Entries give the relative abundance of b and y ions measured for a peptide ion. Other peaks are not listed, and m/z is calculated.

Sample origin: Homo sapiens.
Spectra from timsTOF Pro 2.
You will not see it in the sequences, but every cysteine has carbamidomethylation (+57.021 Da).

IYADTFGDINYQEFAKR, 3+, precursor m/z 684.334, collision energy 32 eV
<1110.510, 60> b10
<1055.527, 57> y8
<996.467, 64> b9
<941.484, 60> y7
<883.383, 100> b8
<778.421, 50> y6
<650.362, 68> y5
<521.319, 88> y4
<463.219, 71> b4
<374.251, 55> y3
<303.214, 21> y2

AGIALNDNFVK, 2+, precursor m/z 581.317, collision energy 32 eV
<1090.589, 23> y10
<920.484, 100> y8
<916.452, 59> b9
<849.446, 56> y7
<736.362, 87> y6
<622.320, 26> y5
<507.293, 41> y4
<313.187, 55> b4
<242.150, 31> b3

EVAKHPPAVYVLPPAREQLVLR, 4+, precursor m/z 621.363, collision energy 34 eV
<1304.736, 37> b12
<1092.584, 48> b10
<1028.097, 65> y18++
<911.041, 66> y16++
<830.452, 53> b8
<826.996, 91> y14++
<777.462, 100> y13++
<701.398, 33> b13++
<695.930, 82> y12++
<646.396, 69> y11++
<589.854, 79> y10++

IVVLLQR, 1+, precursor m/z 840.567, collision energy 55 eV
<727.482, 42> y6
<666.455, 45> b6
<628.414, 100> y5
<538.396, 68> b5
<529.346, 31> y4
<425.312, 47> b4
<416.262, 74> y3
<312.228, 62> b3
<303.178, 68> y2

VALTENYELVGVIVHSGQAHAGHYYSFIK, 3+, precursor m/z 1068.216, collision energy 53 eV
<1478.718, 12> y13
<1460.225, 32> y26++
<1409.701, 52> y25++
<1345.180, 42> y24++
<1288.678, 47> b12
<1288.158, 81> y23++
<1222.600, 24> y10
<1206.627, 45> y22++
<1142.105, 50> y21++
<1132.589, 33> b10
<1085.563, 49> y20++
<1085.542, 6> y9
<1036.029, 100> y19++
<1014.504, 62> y8
<957.984, 54> y17++
<920.436, 16> b8
<901.442, 29> y16++
<820.424, 15> y6
<791.393, 34> b7
<783.378, 29> y14++
<739.862, 56> y13++
<711.352, 54> y12++
<628.330, 26> b6
<385.245, 52> b4

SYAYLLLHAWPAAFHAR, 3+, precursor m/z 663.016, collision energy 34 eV
<1389.754, 27> y12
<1276.670, 19> y11
<1163.586, 20> y10
<1032.551, 20> b9
<1026.527, 24> y9
<955.490, 53> y8
<868.973, 100> y15++
<833.454, 31> y14++
<769.410, 56> y7
<751.923, 61> y13++
<711.371, 18> b6
<695.381, 38> y12++
<672.358, 56> y6
<638.839, 31> y11++
<601.320, 18> y5
<598.287, 33> b5
<582.297, 32> y10++
<530.283, 72> y4
<485.203, 22> b4
<385.209, 35> y7++
<383.215, 37> y3

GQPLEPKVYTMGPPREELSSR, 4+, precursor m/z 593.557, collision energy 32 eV
<923.978, 100> y16++
<876.453, 29> y7
<875.451, 34> y15++
<849.483, 17> b8
<811.404, 33> y14++
<761.870, 50> y13++
<720.352, 22> y6
<680.338, 28> y12++
<629.814, 55> y11++
<564.294, 56> y10++
<535.783, 64> y9++

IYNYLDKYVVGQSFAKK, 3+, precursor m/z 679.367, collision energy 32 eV
<962.004, 61> y16++
<910.467, 14> b7
<881.446, 31> b15++
<880.473, 100> y15++
<823.451, 83> y14++
<741.919, 37> y13++
<685.377, 62> y12++
<627.864, 77> y11++
<277.155, 81> b2

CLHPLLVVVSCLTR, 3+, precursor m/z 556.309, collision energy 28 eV
<1159.687, 43> y10
<1031.607, 36> b9
<932.539, 63> b8
<834.450, 43> y7
<833.470, 28> b7
<735.382, 100> y6
<734.402, 50> b6
<636.313, 89> y5
<621.318, 37> b5
<549.281, 64> y4

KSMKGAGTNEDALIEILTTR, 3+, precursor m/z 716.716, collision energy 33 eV
<1545.812, 24> y14
<1416.715, 35> b14
<1303.631, 29> b13
<1190.547, 22> b12
<1029.630, 42> y9
<1004.483, 31> b10
<958.593, 34> y8
<886.467, 51> b17++
<845.509, 46> y7
<829.925, 55> b16++
<773.410, 57> y14++
<773.383, 57> b15++
<761.397, 28> b8
<732.425, 59> y6
<652.319, 100> b13++
<603.382, 52> y5
<595.777, 64> b12++
<490.298, 39> y4
<423.258, 85> y7++

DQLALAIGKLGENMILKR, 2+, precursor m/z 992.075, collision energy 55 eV
<1626.972, 31> y15
<1442.851, 37> y13
<1371.814, 40> y12
<1258.730, 59> y11
<1201.708, 82> y10
<910.536, 53> b9
<782.441, 100> b8
<725.419, 53> b7
<612.335, 76> b6
<541.298, 38> b5
<428.214, 47> b4
<357.177, 53> b3

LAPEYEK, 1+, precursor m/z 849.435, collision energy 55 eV
<736.351, 12> y6
<703.330, 100> b6
<665.314, 87> y5
<574.287, 39> b5
<568.261, 80> y4
<439.219, 41> y3

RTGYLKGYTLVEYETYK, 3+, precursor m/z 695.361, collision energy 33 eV
<1365.657, 25> y11
<1153.636, 52> b10
<1145.573, 42> y9
<1044.525, 40> y8
<1040.552, 21> b9
<939.505, 29> b8
<931.441, 24> y7
<837.430, 33> b14++
<832.372, 56> y6
<776.441, 40> b7
<772.909, 30> b13++
<719.420, 24> b6
<703.330, 14> y5
<691.377, 38> b12++
<626.856, 68> b11++
<577.322, 36> b10++
<573.290, 54> y9++
<540.266, 60> y4
<522.766, 42> y8++
<520.780, 61> b9++
<470.256, 49> b8++
<466.224, 47> y7++
<411.224, 100> y3
<388.724, 58> b7++
<360.214, 4> b6++
<310.176, 51> y2

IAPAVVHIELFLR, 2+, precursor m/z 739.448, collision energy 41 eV
<1293.768, 67> y11
<1026.609, 74> y8
<930.541, 60> b9
<927.541, 100> y7
<790.482, 63> y6
<677.398, 34> y5
<548.355, 44> y4